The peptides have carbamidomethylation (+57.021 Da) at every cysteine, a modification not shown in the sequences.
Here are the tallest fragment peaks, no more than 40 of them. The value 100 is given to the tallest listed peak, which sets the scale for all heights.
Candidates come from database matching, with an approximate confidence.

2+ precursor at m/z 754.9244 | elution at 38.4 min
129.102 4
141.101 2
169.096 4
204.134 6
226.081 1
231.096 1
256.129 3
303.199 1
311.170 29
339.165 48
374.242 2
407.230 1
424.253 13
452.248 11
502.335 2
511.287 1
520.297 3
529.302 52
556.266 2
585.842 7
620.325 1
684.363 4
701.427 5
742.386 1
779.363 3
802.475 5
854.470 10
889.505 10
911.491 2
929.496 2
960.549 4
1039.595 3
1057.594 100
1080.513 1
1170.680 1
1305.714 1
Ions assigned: {"204.13": "y2", "303.20": "y3", "374.24": "y4", "502.34": "y5", "701.43": "y8", "802.48": "y9", "889.51": "y10", "960.55": "y11", "1057.59": "y12", "529.30": "y12++", "1170.68": "y13", "585.84": "y13++", "226.08": "b2", "339.17": "b3", "452.25": "b4", "1305.71": "b14", "129.10": "y1-H2O", "1039.60": "y12-H2O", "520.30": "y12-H2O++", "311.17": "a3", "424.25": "a4", "141.10": "internal-PA-CO", "169.10": "internal-PA", "256.13": "internal-PAS"}
Sequences that fit:
1. (pyro)-QNIIPASTGAAKAVGK, secure
Modified residues: cyclisation to pyroglutamate on the N-terminus | Error: -1.1 ppm | Cleavages seen: 11 of 15 | Protein match: Glyceraldehyde-3-phosphate dehydrogenase (GAPDH, P04406) | Species: Homo sapiens | Neutral mass: 1507.834 Da | Residues whose order the peaks leave open: Q1-N2, G9-A11, G15-K16

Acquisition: Origin (species): Homo sapiens. The fragments were produced by HCD.